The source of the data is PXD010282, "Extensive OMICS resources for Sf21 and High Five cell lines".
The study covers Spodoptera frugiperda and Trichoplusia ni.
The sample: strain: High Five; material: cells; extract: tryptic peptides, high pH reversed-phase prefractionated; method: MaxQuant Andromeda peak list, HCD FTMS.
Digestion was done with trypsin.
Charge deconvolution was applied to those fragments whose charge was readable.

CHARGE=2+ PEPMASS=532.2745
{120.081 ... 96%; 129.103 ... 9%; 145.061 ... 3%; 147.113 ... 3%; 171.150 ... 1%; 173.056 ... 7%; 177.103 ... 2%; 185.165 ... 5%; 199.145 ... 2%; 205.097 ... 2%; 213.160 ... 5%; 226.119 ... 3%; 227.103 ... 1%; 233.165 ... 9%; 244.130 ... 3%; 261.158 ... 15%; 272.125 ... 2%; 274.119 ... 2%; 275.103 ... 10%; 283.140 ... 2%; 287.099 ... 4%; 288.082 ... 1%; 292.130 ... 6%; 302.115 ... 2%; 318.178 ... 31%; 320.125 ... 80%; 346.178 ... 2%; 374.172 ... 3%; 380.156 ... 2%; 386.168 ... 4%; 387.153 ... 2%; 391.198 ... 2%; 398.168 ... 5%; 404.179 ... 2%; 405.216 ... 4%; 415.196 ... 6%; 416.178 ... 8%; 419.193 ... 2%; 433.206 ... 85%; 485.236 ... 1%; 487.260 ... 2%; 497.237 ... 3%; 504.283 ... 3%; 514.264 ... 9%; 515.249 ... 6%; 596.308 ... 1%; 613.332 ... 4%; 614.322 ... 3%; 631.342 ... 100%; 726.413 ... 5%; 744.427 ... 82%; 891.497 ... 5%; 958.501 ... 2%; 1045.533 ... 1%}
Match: DGFLVVN(deam)GNK 0.99
Mods: deamidation on N7; Formula: C47H74N12O16; Calculated mass: 1062.5346 Da; Precursor mass error: -0.1 ppm; Bonds covered: 7 of 9; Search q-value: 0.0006; Protein: Glyceraldehyde-3-phosphate dehydrogenase (LOC113509001, A0A2H4WW83); Residues: 61-70; Species: Trichoplusia ni; Measured neutral mass: 1062.534 Da; Order taken from the database: D1-G2
Peak annotations:
631.342: b(6)
120.081: F immonium
433.206: b(4)
744.427: y(7)
320.125: b(3)
318.178: y(3)
261.158: y(2)
129.103: y(1)-H2O
514.264: b(5)-H2O
416.178: y(4)-NH3
173.056: b(2)
515.249: y(5)-NH3
415.196: b(4)-H2O
292.130: a(3)
213.160: LV internal
891.497: y(8)
185.165: LV-CO internal
613.332: b(6)-H2O
405.216: a(4)
386.168: VN(deam)GN internal
287.099: N(deam)GN internal
614.322: y(6)-NH3
147.113: y(1)
145.061: a(2)
244.130: y(2)-NH3
177.103: GF-CO internal
272.125: VN(deam)G internal
302.115: b(3)-H2O
205.097: GF internal
199.145: VV internal
171.150: VV-CO internal